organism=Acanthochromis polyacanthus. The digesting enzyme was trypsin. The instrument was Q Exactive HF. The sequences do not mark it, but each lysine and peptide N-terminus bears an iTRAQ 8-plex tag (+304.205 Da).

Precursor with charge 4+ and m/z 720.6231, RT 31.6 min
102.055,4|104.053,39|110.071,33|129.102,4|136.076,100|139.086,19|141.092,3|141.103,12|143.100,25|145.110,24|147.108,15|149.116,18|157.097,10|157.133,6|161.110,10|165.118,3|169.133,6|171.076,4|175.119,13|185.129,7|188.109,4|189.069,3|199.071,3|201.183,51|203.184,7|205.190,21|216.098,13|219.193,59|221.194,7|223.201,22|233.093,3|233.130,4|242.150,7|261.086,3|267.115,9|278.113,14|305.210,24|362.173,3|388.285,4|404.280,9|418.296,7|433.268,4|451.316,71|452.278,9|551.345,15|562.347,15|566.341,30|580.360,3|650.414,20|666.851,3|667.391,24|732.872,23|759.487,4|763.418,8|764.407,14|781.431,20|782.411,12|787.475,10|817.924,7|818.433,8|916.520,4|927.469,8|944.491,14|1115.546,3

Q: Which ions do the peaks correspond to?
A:
* 136.076 = Imm-Y
* 451.316 = y1
* 104.053 = Imm-M
* 110.071 = Imm-H
* 566.341 = y2
* 667.391 = y3
* 305.210 = tag ion
* 732.872 = b11^2
* 650.414 = b3
* 781.431 = y4
* 551.345 = b2
* 278.113 = YN internal
* 944.491 = y5
* 764.407 = y4-NH3
* 216.098 = NT internal
* 782.411 = b12^2
* 157.097 = GV internal
* 787.475 = b4
* 452.278 = b1
* 818.433 = b13^2 M+1
* 763.418 = y4-H2O
* 927.469 = y5-NH3
* 242.150 = ALG internal
* 817.924 = b13^2
* 185.129 = AL internal
* 157.133 = AL-CO internal
* 916.520 = b5
* 129.102 = GV-CO internal
* 102.055 = Imm-E
* 666.851 = b9-H2O^2
* 1115.546 = y18^2
* 189.069 = GM internal

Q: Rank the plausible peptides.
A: FVVHEFEGTGGVALGMYNTDK
Estimated confidence: high

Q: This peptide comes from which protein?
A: Isocitrate dehydrogenase [NADP] (A0A3Q1FSA6), residues 228 to 248.

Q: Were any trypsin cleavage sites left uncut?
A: The peptide contains none.

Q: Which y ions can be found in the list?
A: y1, y2, y3, y4, y5 and y18.